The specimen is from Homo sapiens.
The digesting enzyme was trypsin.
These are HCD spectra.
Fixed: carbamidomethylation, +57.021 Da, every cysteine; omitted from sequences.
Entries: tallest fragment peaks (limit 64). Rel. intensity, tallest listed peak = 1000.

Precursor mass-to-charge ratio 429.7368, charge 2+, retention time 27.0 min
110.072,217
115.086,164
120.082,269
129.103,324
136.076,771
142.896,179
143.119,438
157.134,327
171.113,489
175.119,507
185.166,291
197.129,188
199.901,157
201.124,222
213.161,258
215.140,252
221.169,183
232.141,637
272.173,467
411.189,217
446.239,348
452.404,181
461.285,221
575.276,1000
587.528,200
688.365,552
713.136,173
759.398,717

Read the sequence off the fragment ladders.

The precursor's neutral mass is 857.459 Da, given m/z 429.7368 and charge 2+.

y ions in order from the C-terminus, measured from water plus a proton (19.018):
y1 175.119: +156.101 = R
y2 232.141: +57.022 = G
y4 446.239: +214.098 = a gap that fits D + V (order open)
y5 575.276: +129.037 = E
y6 688.365: +113.089 = L/I
y7 759.398: +71.033 = A
Whole peptide (MH+) minus the last y ion: 99.07 = V

So far the sequence reads VALE[214.098 Da]GR, with masses in place of the unread parts. Each L may be isoleucine.

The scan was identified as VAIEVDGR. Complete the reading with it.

- VD: calculated 214.095, observed 214.098
The peptide's calculated mass is 857.461 Da.

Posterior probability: 0.99
Assigned peaks: a2 (143.119) | b2 (171.113) | y1 (175.119) | y2 (232.141) | y4 (446.239) | y5 (575.276) | y6 (688.365) | y7 (759.398)